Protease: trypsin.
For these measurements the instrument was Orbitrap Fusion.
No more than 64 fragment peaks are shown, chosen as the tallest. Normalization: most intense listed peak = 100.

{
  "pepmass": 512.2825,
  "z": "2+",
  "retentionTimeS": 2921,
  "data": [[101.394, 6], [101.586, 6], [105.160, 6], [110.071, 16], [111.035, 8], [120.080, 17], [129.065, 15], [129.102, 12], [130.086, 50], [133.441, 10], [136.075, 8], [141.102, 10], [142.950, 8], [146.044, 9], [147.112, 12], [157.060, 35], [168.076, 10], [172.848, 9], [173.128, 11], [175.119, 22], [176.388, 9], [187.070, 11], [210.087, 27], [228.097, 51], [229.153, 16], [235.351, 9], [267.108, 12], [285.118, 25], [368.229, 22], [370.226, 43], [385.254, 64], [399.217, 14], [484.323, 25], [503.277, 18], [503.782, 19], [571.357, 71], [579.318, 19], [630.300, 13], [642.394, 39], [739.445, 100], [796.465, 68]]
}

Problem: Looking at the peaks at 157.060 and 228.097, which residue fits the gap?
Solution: Delta = 71.037; match: alanine (A) (residue mass 71.037).

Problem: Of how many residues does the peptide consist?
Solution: 10 residues in total.

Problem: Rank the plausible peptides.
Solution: {"(fo)-QAGPASVPLR": "85%", "another sequence or form": "15%"}

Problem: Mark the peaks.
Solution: a1 (129.065), b1 (157.060), y1 (175.119), b2-H2O (210.087), b2 (228.097), b3-H2O (267.108), b3 (285.118), y3-NH3 (368.229), y7++ (370.226), y3 (385.254), y4 (484.323), prec-H2O++ (503.277), prec-H2O++ iso1 (503.782), y5 (571.357), y6 (642.394), y7 (739.445), y8 (796.465)

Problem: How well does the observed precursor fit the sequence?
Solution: We calculate m/z 512.2827, so the error is -0.4 ppm.